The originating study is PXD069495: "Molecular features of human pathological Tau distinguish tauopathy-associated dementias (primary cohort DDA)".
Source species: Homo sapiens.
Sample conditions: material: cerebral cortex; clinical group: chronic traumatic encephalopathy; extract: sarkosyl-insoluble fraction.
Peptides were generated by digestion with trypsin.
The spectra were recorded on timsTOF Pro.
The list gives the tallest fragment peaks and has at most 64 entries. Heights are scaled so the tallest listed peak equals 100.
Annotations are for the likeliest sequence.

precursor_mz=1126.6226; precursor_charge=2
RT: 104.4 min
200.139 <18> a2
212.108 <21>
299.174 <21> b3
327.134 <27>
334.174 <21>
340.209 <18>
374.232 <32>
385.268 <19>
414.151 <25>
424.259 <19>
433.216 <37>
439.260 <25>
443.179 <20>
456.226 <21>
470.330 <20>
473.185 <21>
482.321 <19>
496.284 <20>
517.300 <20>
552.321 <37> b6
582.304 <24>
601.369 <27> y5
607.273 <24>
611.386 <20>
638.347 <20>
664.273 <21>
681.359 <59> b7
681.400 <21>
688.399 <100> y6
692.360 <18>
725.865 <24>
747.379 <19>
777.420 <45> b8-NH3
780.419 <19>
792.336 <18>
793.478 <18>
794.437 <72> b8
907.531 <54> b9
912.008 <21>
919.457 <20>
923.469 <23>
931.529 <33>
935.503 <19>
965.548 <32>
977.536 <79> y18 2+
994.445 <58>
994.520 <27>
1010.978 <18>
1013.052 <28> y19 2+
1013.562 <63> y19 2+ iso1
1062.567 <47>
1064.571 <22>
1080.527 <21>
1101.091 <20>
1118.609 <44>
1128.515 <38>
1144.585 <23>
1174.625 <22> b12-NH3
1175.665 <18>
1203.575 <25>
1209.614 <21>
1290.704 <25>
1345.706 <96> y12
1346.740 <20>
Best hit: NLAGPVEIIGNIMEISNLLNK [90%]
Mods: none
Formula: C99H170N26O31S
Calculated mass: 2251.2246 Da
Error: +2.7 ppm
Matched intensity: 37%
Bonds covered: 8 of 20
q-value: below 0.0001
Organism: Homo sapiens
Measured neutral mass: 2251.231 Da